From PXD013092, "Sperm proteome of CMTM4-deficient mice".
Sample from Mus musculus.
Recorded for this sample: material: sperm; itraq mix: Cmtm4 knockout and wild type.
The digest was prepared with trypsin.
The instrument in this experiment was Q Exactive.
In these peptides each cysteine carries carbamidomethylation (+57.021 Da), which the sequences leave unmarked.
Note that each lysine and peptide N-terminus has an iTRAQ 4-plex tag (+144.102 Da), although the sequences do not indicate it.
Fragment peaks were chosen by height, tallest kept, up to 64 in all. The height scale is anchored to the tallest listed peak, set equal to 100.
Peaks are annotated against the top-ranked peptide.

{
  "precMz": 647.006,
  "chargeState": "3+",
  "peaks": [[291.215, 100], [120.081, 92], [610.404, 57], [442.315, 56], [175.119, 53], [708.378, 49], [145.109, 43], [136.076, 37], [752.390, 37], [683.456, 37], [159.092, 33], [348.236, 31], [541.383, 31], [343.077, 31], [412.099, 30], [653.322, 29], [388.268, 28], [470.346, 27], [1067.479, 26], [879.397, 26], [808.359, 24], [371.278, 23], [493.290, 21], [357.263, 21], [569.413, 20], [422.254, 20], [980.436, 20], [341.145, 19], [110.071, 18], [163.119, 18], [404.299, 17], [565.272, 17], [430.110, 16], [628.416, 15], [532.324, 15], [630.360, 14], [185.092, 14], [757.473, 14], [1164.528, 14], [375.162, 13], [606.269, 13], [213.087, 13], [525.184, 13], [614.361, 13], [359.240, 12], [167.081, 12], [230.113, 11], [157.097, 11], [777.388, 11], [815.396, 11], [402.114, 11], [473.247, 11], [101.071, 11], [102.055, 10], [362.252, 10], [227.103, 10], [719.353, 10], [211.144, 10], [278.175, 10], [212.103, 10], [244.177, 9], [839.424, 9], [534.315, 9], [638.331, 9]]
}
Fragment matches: 175.119 (y1), 565.272 (y4), 808.359 (y6), 879.397 (y7), 980.436 (y8), 1067.479 (y9), 1164.528 (y10), 371.278 (b2), 442.315 (b3), 541.383 (b4), 628.416 (b5), 610.404 (b5-H2O), 757.473 (b6-H2O), 102.055 (Imm-E), 120.081 (Imm-F), 145.109 (intact tag)
Peptide call: IIAVSFPSTANEENFR
Confidence: 99%
Runners-up: nothing close
Chemical formula: C84[13C]3H135N22[15N]O27; Intensity explained: 36%; Backbone bonds with an ion: 11 of 15; Protein: Tensin-1 (Tns1, E9Q0S6); Protein positions: 193-208; Species: Mus musculus; Neutral mass: 1937.996 Da